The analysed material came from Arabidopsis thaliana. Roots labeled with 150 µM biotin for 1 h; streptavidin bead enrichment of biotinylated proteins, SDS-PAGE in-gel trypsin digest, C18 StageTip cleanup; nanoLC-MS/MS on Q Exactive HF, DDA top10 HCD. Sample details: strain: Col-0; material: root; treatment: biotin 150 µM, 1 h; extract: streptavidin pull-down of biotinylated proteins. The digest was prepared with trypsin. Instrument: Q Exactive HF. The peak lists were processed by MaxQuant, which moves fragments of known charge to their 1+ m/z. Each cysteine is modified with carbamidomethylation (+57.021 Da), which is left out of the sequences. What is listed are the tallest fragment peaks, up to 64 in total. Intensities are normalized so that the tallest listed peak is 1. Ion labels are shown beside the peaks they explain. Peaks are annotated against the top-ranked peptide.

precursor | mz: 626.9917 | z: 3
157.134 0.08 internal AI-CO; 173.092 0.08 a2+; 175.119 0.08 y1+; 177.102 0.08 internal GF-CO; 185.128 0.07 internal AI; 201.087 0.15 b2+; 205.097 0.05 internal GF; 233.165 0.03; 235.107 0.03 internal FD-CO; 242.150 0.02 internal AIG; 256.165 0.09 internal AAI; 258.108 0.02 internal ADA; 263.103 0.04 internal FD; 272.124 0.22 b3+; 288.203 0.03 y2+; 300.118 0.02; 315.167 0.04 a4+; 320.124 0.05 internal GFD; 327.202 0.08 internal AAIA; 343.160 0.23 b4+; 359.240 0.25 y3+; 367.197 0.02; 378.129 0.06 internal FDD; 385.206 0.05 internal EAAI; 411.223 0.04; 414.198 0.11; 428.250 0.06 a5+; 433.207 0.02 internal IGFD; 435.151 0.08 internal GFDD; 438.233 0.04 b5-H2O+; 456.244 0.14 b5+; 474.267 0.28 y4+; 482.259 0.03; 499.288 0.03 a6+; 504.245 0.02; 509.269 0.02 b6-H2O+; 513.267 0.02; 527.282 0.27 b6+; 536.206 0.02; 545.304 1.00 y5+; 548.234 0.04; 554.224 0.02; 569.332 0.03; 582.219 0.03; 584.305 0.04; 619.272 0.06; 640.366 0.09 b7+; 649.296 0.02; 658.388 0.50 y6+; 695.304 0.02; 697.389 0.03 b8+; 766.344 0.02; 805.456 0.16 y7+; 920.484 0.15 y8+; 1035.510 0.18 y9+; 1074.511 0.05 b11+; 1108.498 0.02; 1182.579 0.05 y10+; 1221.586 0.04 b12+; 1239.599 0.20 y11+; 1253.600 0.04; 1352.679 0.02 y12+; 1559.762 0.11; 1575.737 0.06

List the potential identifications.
{"AEAAIAIGFDDFIADALR": "near certain"}

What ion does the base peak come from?
mz=545.304; ion=y5+; description=the last 5 residues (ADALR), charge 1+

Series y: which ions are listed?
y1, y2, y3, y4, y5, y6, y7, y8, y9, y10, y11 and y12.

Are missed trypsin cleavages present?
No.

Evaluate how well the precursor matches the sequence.
Calculated m/z 626.9914 implies an error of +0.5 ppm.